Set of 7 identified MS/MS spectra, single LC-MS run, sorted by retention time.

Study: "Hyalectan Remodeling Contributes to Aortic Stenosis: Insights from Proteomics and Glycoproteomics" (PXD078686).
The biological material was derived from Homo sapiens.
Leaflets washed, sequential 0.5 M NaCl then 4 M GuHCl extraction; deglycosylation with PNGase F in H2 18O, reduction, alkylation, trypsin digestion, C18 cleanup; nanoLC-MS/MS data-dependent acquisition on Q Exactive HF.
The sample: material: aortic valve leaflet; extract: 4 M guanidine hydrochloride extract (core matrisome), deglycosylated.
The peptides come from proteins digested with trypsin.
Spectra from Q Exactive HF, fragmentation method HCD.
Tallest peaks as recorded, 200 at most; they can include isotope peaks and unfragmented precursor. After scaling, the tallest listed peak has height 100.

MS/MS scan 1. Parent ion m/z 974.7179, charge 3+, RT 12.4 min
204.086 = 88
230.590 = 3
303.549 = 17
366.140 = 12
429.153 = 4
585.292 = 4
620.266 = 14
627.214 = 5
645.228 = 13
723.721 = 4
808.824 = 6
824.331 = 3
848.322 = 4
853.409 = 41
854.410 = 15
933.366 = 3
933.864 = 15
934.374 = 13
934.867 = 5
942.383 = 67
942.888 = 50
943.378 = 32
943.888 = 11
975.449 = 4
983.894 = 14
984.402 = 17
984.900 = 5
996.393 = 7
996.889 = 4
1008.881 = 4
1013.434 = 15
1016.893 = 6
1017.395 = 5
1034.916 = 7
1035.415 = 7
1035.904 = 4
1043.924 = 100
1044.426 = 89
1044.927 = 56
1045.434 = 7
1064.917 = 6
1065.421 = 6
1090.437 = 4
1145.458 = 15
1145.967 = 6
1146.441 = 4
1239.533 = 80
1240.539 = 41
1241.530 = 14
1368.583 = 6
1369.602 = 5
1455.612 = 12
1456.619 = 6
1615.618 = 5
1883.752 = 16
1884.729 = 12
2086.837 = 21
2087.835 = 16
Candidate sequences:
1. GPNC[Carbamidomethyl]SEPEC[Carbamidomethyl]PGNC[Carbamidomethyl]HLR carrying about 1038 Da of N-glycan of unsettled composition (probable, 90%)
Measured neutral mass: 2921.132 Da
Fragment matches: 585.292 (y4); 853.409 (y7); 1013.434 (y8); 1239.533 (y10); 620.266 (y10 2+); 1368.583 (y11); 1455.612 (y12); 1615.618 (y13); 429.153 (b4); 645.228 (b6); 627.214 (b6-H2O); 204.086 (HexNAc); 366.140 (HexHexNAc); 942.383 (Y0 2+); 1043.924 (Y1 2+); 1145.458 (Y2 2+); 1883.752 (Y0); 2086.837 (Y1); 854.410 (y7 isotope); 942.888 (Y0 2+ isotope); 1044.426 (Y1 2+ isotope); 1044.927 (Y1 2+ 2nd isotope); 1045.434 (Y1 2+ 3rd isotope); 1145.967 (Y2 2+ isotope); 1240.539 (y10 isotope); 1456.619 (y12 isotope); 2087.835 (Y1 isotope)

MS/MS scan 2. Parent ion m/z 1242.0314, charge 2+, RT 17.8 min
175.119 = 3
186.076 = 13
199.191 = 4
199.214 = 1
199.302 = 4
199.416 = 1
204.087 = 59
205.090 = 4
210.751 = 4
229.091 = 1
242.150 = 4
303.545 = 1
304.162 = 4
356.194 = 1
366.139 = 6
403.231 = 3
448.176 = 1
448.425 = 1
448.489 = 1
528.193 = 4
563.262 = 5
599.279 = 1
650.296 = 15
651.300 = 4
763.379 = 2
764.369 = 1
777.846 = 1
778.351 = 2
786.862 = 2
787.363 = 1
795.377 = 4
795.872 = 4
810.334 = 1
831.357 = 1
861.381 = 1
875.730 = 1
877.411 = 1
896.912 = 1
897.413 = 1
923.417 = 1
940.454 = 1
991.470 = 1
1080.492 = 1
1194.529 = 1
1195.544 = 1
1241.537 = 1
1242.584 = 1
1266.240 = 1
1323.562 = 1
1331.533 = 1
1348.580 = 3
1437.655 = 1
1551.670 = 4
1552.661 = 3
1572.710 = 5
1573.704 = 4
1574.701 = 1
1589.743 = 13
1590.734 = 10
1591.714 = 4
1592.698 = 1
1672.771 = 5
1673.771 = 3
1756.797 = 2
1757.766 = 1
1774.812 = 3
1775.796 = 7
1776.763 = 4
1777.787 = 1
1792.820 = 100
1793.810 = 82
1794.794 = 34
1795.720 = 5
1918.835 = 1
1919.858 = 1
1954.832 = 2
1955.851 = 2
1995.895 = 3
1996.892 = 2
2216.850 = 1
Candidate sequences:
1. LQNNENN[Glycan:HexNAc2Hex3]ISC[Carbamidomethyl]VER via the M+1 peak (probable, 90%)
Measured neutral mass: 2482.048 Da (M+1 peak)
Fragment matches: 175.119 (y1); 304.162 (y2); 403.231 (y3); 563.262 (y4); 650.296 (y5); 763.379 (y6); 991.470 (y8); 242.150 (b2); 940.454 (b8); 186.076 (HexNAc-H2O); 204.087 (HexNAc); 366.139 (HexHexNAc); 528.193 (Hex2HexNAc); 795.377 (Y0 2+); 896.912 (Y1 2+); 1589.743 (Y0); 1792.820 (Y1); 1995.895 (Y2); 1241.537 (precursor 2+); 229.091 (int NN); 205.090 (HexNAc isotope); 651.300 (y5 isotope); 795.872 (Y0 2+ isotope); 897.413 (Y1 2+ isotope); 1590.734 (Y0 isotope); 1793.810 (Y1 isotope); 1996.892 (Y2 isotope)

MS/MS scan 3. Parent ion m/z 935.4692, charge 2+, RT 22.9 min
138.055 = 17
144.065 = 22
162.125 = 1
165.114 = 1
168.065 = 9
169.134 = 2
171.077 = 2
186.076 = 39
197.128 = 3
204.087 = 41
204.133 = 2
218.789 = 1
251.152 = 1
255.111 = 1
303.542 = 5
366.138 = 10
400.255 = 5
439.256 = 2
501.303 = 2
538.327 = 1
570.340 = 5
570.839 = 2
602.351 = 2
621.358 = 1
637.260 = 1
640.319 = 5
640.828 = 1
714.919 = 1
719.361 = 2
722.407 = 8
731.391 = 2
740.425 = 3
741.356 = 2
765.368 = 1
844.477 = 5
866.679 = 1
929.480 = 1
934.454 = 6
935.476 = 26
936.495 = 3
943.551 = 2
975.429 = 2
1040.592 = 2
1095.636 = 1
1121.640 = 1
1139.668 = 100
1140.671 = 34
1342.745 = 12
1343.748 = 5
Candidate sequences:
1. VPVLETTPVGK + O-linked sugar of composition HexNAc2Hex2 (+730.264 Da) (site open) (probable, 90%)
Measured neutral mass: 1868.924 Da
Fragment matches: 204.133 (y2); 400.255 (y4); 501.303 (y5); 251.152 (y5 2+); 602.351 (y6); 731.391 (y7); 844.477 (y8); 943.551 (y9); 1040.592 (y10); 197.128 (b2); 538.327 (b5); 740.425 (b7); 621.358 (b6-H2O); 722.407 (b7-H2O); 169.134 (a2); 138.055 (HexNAc fragment); 144.065 (HexNAc fragment); 168.065 (HexNAc-2H2O); 186.076 (HexNAc-H2O); 204.087 (HexNAc); 366.138 (HexHexNAc); 570.340 (Y0 2+); 1139.668 (Y0); 1342.745 (Y1); 439.256 (int PVLE); 570.839 (Y0 2+ isotope); 1140.671 (Y0 isotope); 1343.748 (Y1 isotope)

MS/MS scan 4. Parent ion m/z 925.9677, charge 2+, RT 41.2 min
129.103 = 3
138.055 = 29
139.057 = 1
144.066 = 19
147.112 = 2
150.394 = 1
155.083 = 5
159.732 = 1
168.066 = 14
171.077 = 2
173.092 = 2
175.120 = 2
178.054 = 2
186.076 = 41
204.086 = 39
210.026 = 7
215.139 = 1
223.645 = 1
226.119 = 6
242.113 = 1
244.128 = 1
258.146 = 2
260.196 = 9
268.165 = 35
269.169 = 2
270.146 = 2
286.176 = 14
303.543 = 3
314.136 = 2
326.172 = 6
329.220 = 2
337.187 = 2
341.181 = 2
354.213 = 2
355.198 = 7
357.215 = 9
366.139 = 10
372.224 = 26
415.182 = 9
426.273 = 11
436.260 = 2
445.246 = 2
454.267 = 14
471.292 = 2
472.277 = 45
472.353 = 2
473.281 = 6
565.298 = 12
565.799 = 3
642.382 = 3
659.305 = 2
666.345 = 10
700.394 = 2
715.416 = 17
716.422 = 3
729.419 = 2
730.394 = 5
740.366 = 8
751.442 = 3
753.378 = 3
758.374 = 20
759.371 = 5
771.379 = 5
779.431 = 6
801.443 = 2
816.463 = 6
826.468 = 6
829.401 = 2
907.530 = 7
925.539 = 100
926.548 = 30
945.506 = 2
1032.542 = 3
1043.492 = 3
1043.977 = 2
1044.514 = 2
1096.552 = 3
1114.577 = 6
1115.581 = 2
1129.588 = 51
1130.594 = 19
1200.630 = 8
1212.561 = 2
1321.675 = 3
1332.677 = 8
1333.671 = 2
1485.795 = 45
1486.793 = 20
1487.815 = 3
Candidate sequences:
1. ATLAPSETPFVPQK with O-linked sugar of composition HexNAc1Hex1 (+365.132 Da); the site is not settled (probable, 90%)
Measured neutral mass: 1849.921 Da
Fragment matches: 147.112 (y1); 372.224 (y3); 471.292 (y4); 715.416 (y6); 816.463 (y7); 945.506 (y8); 1032.542 (y9); 1129.588 (y10); 565.298 (y10 2+); 1200.630 (y11); 173.092 (b2); 286.176 (b3); 357.215 (b4); 454.267 (b5); 1114.577 (b11); 129.103 (y1-H2O); 258.146 (y2-NH3); 354.213 (y3-H2O); 355.198 (y3-NH3); 155.083 (b2-H2O); 268.165 (b3-H2O); 436.260 (b5-H2O); 753.378 (b8-H2O); 1321.675 (b13-H2O); 329.220 (a4); 426.273 (a5); 138.055 (HexNAc fragment); 144.066 (HexNAc fragment); 168.066 (HexNAc-2H2O); 186.076 (HexNAc-H2O); 204.086 (HexNAc); 366.139 (HexHexNAc); 1485.795 (Y0); 215.139 (int TL); 226.119 (int PQ); 314.136 (int PSE); 415.182 (int PSET); 445.246 (int TPFV); 659.305 (int PSETPF); 139.057 (HexNAc fragment isotope); 269.169 (b3-H2O isotope); 565.799 (y10 2+ isotope); 716.422 (y6 isotope); 1115.581 (b11 isotope); 1130.594 (y10 isotope); 1486.793 (Y0 isotope)

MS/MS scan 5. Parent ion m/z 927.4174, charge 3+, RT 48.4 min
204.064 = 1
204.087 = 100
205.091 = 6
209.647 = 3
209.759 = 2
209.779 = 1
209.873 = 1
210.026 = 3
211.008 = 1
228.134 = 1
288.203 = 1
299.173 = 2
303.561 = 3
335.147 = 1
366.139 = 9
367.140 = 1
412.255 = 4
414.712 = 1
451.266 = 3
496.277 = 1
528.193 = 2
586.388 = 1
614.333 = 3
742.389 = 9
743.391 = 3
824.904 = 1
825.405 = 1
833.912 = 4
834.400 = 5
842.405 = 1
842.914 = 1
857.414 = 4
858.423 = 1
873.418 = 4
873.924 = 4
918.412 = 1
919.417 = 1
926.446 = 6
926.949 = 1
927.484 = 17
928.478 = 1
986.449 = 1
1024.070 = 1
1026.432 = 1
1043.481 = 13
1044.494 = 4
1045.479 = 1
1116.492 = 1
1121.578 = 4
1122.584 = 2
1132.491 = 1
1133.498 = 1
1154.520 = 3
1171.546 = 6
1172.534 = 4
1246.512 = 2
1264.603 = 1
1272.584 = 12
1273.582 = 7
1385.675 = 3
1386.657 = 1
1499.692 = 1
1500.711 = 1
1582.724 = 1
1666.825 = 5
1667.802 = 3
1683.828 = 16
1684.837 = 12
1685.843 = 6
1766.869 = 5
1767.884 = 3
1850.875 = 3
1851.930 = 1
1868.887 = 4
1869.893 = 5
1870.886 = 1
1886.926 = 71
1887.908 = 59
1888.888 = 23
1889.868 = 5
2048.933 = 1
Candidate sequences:
1. LAN[Glycan:HexNAc3Hex3]LTQGEDQYYLR via the M+1 peak (probable, 90%)
Measured neutral mass: 2779.230 Da (M+1 peak)
Fragment matches: 288.203 (y2); 451.266 (y3); 614.333 (y4); 742.389 (y5); 857.414 (y6); 986.449 (y7); 1043.481 (y8); 1171.546 (y9); 1272.584 (y10); 1385.675 (y11); 299.173 (b3); 412.255 (b4); 1154.520 (y9-NH3); 204.087 (HexNAc); 366.139 (HexHexNAc); 528.193 (Hex2HexNAc); 1683.828 (Y0); 1886.926 (Y1); 228.134 (int NL); 205.091 (HexNAc isotope); 367.140 (HexHexNAc isotope); 743.391 (y5 isotope); 858.423 (y6 isotope); 1273.582 (y10 isotope); 1684.837 (Y0 isotope); 1685.843 (Y0 2nd isotope)

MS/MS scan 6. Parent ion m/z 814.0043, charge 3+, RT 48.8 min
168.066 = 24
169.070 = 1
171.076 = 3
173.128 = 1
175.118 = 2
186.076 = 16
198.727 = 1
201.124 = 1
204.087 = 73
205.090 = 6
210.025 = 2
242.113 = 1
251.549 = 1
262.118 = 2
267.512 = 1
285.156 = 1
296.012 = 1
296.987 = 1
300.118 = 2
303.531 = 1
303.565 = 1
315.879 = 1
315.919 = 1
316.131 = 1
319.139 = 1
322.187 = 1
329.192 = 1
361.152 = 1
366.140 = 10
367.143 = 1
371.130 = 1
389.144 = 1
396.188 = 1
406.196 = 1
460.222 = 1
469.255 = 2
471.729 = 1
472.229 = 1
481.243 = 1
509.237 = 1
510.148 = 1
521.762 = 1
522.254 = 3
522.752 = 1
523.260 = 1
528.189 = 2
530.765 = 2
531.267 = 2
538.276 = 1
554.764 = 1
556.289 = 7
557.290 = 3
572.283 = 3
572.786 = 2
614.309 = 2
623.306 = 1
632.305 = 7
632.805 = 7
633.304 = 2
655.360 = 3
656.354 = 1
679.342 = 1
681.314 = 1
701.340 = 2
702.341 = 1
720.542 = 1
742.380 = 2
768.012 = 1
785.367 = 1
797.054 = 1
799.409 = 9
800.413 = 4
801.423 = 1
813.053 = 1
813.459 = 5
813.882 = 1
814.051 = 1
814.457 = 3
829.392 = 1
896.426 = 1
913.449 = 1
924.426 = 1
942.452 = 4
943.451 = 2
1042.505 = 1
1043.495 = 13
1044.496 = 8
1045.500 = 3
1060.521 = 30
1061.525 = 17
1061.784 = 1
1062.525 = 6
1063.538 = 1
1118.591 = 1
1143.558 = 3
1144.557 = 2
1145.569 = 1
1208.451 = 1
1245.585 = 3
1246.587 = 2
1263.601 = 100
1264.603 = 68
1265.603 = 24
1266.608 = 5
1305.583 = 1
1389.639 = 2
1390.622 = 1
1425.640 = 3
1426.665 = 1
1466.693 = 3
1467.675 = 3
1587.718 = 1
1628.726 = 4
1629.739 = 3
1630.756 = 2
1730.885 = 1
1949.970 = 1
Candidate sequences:
1. FN[Glycan:HexNAc2Hex6]GSVSFFR via the M+1 peak (probable, 90%)
Measured neutral mass: 2438.991 Da (M+1 peak)
Fragment matches: 175.118 (y1); 469.255 (y3); 556.289 (y4); 655.360 (y5); 742.380 (y6); 799.409 (y7); 262.118 (b2); 538.276 (y4-H2O); 168.066 (HexNAc-2H2O); 186.076 (HexNAc-H2O); 204.087 (HexNAc); 366.140 (HexHexNAc); 528.189 (Hex2HexNAc); 530.765 (Y0 2+); 632.305 (Y1 2+); 1060.521 (Y0); 1263.601 (Y1); 1466.693 (Y2); 1628.726 (Y3); 481.243 (int VSFF); 169.070 (HexNAc-2H2O isotope); 205.090 (HexNAc isotope); 367.143 (HexHexNAc isotope); 531.267 (Y0 2+ isotope); 557.290 (y4 isotope); 632.805 (Y1 2+ isotope); 633.304 (Y1 2+ 2nd isotope); 800.413 (y7 isotope); 801.423 (y7 2nd isotope); 1061.525 (Y0 isotope); 1062.525 (Y0 2nd isotope); 1264.603 (Y1 isotope); 1265.603 (Y1 2nd isotope); 1266.608 (Y1 3rd isotope); 1629.739 (Y3 isotope)

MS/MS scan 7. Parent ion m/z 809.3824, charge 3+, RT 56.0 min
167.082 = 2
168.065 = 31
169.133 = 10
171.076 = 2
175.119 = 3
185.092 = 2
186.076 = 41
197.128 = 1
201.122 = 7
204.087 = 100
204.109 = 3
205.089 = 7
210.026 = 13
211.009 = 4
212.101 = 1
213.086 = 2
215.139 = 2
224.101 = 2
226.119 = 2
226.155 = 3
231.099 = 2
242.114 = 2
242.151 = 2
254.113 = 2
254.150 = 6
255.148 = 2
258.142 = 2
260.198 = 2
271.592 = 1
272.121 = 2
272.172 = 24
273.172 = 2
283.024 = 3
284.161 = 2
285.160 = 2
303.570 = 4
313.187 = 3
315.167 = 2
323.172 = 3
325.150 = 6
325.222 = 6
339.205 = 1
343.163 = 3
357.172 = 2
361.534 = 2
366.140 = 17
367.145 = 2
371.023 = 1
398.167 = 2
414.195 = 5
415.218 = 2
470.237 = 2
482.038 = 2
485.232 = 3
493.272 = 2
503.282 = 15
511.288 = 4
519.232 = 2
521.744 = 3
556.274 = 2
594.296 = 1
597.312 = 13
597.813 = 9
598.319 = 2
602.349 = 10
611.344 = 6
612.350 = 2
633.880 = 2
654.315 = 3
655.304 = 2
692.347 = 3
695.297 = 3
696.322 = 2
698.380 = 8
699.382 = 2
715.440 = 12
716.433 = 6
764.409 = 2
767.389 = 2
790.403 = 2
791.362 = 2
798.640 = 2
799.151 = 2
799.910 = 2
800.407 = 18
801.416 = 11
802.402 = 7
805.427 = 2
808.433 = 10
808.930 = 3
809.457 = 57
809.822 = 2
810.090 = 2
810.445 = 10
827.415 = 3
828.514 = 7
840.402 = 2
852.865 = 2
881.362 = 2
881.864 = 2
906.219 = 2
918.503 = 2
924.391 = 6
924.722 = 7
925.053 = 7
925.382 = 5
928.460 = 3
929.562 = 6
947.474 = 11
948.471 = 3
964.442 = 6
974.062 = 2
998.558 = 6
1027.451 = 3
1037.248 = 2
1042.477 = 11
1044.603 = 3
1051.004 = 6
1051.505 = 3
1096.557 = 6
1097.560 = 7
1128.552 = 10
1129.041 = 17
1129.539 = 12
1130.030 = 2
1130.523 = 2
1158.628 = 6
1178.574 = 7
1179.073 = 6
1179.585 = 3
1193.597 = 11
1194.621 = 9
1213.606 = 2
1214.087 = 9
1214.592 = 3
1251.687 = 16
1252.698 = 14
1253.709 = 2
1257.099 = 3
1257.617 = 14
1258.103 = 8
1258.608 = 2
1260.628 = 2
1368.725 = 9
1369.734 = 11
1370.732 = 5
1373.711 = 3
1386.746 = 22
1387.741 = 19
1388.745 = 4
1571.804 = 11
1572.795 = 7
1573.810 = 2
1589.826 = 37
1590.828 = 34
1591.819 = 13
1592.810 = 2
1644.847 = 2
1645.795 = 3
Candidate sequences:
1. EVNDTLLVNELK plus an N-glycan near 1038 Da; its composition is open, taking the precursor as the M+1 isotope peak (probable, 90%)
Measured neutral mass: 2425.125 Da
Fragment matches: 260.198 (y2); 503.282 (y4); 602.349 (y5); 715.440 (y6); 828.514 (y7); 929.562 (y8); 1044.603 (y9); 1158.628 (y10); 343.163 (b3); 325.150 (b3-H2O); 654.315 (b6-H2O); 767.389 (b7-H2O); 201.122 (a2); 315.167 (a3); 168.065 (HexNAc-2H2O); 186.076 (HexNAc-H2O); 204.087 (HexNAc); 366.140 (HexHexNAc); 1386.746 (Y0); 1589.826 (Y1); 197.128 (int TL-H2O); 215.139 (int TL); 205.089 (HexNAc isotope); 367.145 (HexHexNAc isotope); 1387.741 (Y0 isotope); 1388.745 (Y0 2nd isotope); 1590.828 (Y1 isotope); 1591.819 (Y1 2nd isotope); 1592.810 (Y1 3rd isotope)